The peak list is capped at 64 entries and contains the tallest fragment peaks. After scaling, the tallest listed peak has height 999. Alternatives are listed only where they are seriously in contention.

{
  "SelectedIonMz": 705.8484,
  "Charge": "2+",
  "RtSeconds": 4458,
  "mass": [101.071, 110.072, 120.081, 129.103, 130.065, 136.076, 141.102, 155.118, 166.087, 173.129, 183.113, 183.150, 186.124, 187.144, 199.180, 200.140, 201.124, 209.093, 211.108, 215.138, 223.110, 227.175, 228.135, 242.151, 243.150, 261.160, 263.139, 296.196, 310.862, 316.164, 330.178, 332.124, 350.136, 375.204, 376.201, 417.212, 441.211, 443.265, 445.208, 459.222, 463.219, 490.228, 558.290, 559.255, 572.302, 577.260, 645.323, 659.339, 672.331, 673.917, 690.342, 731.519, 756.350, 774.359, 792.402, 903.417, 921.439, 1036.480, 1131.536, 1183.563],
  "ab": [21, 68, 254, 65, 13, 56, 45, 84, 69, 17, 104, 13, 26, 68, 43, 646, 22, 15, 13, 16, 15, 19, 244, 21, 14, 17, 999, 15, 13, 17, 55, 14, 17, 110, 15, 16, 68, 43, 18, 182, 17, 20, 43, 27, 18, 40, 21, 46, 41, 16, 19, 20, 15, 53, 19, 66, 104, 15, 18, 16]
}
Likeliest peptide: NLFDSIK(gg)SEPF
How sure: very high
Calculated mass: 1409.6827 Da | Explained intensity: 75% | Cleavages seen: 7 of 10 | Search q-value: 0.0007 | Taxon: Mus musculus | Cleavage: one end was not made by the enzyme | Residues the ladder does not order: N1-L2, K7-E9
Ion assignments:
263.139	y2
200.140	a2
120.081	imm. F
228.135	b2
459.222	int K(gg)SE
375.204	b3
183.113	int SI-H2O
166.087	y1
441.211	int K(gg)SE-H2O
330.178	int K(gg)S
443.265	int SIK(gg)
558.290	int DSIK(gg)
672.331	b6-H2O
577.260	b5
559.255	b5-H2O
201.124	int SI
490.228	b4
690.342	b6
1131.536	b9-NH3
572.302	int IK(gg)SE
350.136	int FDS
463.219	int LFDS
173.129	int SI-CO
261.160	int LF
1183.563	y9
1036.480	y8
332.124	int FDS-H2O
211.108	b2-NH3

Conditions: The biological source of the sample is Mus musculus. Conditions of this sample: material: macrophages; treatment: interleukin-4; extract: K-ε-GG ubiquitin remnant peptide enrichment. Cleaved with trypsin. Instrument: Q Exactive (fragmentation by HCD).